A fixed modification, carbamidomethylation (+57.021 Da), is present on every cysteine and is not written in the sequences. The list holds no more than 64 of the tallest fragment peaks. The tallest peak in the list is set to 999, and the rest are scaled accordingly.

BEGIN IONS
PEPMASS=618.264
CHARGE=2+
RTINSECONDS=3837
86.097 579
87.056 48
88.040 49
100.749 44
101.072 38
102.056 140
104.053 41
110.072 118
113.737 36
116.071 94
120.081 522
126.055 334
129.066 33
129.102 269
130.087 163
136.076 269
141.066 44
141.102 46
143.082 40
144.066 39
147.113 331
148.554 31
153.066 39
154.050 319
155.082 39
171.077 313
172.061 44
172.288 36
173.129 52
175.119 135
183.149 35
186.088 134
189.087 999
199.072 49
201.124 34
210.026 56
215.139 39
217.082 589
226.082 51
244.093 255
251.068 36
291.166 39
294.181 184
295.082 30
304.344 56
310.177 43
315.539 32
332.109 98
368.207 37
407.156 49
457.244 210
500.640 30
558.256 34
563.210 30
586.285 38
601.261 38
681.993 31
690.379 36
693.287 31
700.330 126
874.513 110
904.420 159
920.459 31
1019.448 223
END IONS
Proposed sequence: SEDGFNEYFK
Chance of being right: 0.99
Modifications: none
Theoretical neutral mass: 1234.5142 Da
Precursor neutral mass: 1234.513 Da
Order not fixed by the main ion series: S1-E2, G4-F5
Labelled peaks:
147.11  y1 +K
294.18  y2 +F
457.24  y3 +Y
586.29  y4 +E
700.33  y5 +N
904.42  y7 +GF
1019.45  y8 +D
217.08  b2 +SE
332.11  b3 +D
129.10  y1-H2O
130.09  y1-NH3
199.07  b2-H2O
189.09  a2
226.08  int. NE-H2O
244.09  int. NE
407.16  int. NEY
87.06  Imm-N
88.04  Imm-D
102.06  Imm-E
120.08  Imm-F
136.08  Imm-Y

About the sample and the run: The sample was digested using trypsin. MS instrument: Q Exactive.